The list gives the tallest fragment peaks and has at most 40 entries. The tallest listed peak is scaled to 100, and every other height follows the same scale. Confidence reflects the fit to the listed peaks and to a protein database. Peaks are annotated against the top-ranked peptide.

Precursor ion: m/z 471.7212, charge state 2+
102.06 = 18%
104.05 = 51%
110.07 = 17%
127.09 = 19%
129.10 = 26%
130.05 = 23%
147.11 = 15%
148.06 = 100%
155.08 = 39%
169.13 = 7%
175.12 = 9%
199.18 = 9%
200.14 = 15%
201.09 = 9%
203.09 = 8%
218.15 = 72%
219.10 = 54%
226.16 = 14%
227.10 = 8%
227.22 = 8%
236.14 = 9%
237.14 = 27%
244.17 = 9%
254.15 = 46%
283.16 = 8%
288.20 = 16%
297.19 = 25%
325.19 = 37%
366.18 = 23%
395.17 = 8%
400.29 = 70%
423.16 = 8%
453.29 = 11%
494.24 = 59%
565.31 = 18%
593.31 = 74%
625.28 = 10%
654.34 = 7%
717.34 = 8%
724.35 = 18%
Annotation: 148.06 is y1+, 219.10 is y2+, 237.14 is b2+, 366.18 is b3+, 494.24 is b4+, 593.31 is b5+, 724.35 is b6+, 130.05 is y1-H2O+, 201.09 is y2-H2O+, 565.31 is a5+, 203.09 is int. MA, 395.17 is int. HEQ, 102.06 is E immonium, 104.05 is M immonium, 110.07 is H immonium
Potential peptides:
1. VHEQVMAE, 99%
Precursor mass error: +0.2 ppm; Matched intensity: 50%; Bond coverage: 6 of 7; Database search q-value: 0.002; Taxon: Danio rerio; Precursor neutral mass: 941.428 Da; Cleavage: one end was not made by the enzyme; Stretches of unproven order: V1-H2

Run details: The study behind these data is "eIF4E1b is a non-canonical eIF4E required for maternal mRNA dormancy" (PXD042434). The material is from Danio rerio. Protease used: trypsin. Fragmentation type: HCD.